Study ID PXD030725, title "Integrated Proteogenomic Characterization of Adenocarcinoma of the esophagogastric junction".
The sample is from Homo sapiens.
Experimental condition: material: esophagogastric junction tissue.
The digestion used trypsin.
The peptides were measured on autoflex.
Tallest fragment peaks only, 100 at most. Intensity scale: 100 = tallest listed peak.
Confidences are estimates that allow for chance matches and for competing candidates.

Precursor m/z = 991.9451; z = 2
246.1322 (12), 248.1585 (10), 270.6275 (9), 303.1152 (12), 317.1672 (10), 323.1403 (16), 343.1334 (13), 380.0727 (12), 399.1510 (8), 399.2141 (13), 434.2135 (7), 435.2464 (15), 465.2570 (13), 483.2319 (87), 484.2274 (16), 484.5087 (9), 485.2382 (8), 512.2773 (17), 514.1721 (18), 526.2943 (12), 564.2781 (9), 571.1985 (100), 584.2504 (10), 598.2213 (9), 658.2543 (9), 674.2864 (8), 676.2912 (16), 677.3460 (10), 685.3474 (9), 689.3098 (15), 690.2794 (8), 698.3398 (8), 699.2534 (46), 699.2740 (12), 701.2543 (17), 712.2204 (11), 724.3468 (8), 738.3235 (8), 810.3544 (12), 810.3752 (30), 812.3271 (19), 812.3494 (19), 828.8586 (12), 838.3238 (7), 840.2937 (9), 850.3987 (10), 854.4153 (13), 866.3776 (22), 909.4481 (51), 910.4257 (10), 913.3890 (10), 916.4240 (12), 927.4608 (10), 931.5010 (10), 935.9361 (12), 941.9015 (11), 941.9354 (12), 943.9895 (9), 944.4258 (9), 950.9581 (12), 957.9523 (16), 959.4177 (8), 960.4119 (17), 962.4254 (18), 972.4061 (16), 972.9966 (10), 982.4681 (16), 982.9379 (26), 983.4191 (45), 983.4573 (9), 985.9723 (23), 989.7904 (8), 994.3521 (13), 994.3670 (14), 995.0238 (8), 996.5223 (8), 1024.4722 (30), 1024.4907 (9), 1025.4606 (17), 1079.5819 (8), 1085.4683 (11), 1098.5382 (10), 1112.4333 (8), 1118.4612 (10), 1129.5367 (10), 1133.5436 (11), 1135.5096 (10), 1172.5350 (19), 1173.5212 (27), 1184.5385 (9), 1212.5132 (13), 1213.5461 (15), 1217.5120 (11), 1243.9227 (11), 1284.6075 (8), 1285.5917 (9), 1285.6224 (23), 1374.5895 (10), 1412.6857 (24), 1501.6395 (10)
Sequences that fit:
1) YYRPTEVDFLQGDC(+47.98)TK (0.90)
Formula: C86H127N21O31S | Theoretical neutral mass: 1981.8728 Da | Precursor mass error: +1.5 ppm | Intensity explained: 37% | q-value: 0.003 | Measured neutral mass: 1981.876 Da | Order taken from the database: Y2-R3, P4-E6, T15-K16
Explained peaks: 248.1585 is y2, 399.1510 is y3, 483.2319 is b3, 514.1721 is y4, 571.1985 is y5, 689.3098 is internal PTEVDF, 698.3398 is b11-NH3^2, 699.2534 is y6, 810.3752 is b6, 812.3494 is y7, 909.4481 is b7, 910.4257 is y15^2, 959.4177 is y8, 982.9379 is parent-H2O^2, 983.4191 is parent-NH3^2, 1024.4722 is b8, 1173.5212 is y10, 1284.6075 is b10, 1412.6857 is b11